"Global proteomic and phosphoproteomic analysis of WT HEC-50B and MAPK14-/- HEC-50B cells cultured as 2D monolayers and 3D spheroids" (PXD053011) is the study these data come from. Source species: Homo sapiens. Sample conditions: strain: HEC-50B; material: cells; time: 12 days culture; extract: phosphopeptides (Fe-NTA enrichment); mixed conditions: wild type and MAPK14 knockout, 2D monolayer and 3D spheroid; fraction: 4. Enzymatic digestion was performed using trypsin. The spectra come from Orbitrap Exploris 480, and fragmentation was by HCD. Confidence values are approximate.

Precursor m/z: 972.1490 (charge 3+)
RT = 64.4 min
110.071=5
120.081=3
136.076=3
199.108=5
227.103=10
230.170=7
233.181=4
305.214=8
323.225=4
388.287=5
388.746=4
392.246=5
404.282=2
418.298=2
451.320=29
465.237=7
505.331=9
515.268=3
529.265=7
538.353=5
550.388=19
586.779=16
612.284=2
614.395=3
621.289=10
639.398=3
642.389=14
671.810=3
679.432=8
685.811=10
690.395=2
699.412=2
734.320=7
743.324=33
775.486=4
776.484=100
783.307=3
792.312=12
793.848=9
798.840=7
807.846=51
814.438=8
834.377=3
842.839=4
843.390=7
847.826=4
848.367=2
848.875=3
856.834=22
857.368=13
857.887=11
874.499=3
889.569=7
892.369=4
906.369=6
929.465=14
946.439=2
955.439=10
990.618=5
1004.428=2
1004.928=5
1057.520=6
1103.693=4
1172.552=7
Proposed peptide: [TMTpro]-SLHGDDQDS[Phospho]EDEVLTIPEVK[TMTpro] - 99%
Modified residues: a TMTpro tag on the N-terminus, phosphorylation on S9 and a TMTpro tag on K20
Formula: C109[13C]14H199N26[15N]4O48P
Theoretical neutral mass: 2913.4142 Da
Backbone bonds with an ion: 17 of 19
From protein: Cation-independent mannose-6-phosphate receptor (IGF2R, P11717)
Residues: 2401-2420
Organism: Homo sapiens
Observed mass: 2913.425 Da
Fragment annotation: H immonium = 110.07, int PE-CO = 199.11, int PE = 227.10, intact tag = 305.21, y4++ = 388.75, b1 = 392.25, y1 = 451.32, b6++ = 465.24, b2 = 505.33, b7++ = 529.27, y2 = 550.39, b8++ = 586.78, a3 = 614.40, b9-H3PO4++ = 621.29, b3 = 642.39, y3 = 679.43, b10-H3PO4++ = 685.81, b4 = 699.41, b11-H3PO4++ = 743.32, y4 = 776.48, b11-H2O++ = 783.31, b11++ = 792.31, b12-H3PO4++ = 807.85, b5 = 814.44, b12-H2O++ = 847.83, b12++ = 856.83, y5 = 889.57, b13++ = 906.37, b6 = 929.47, y6 = 990.62, b15-H2O++ = 1004.43, b15-NH3++ = 1004.93, b7 = 1057.52, y7 = 1103.69, b8 = 1172.55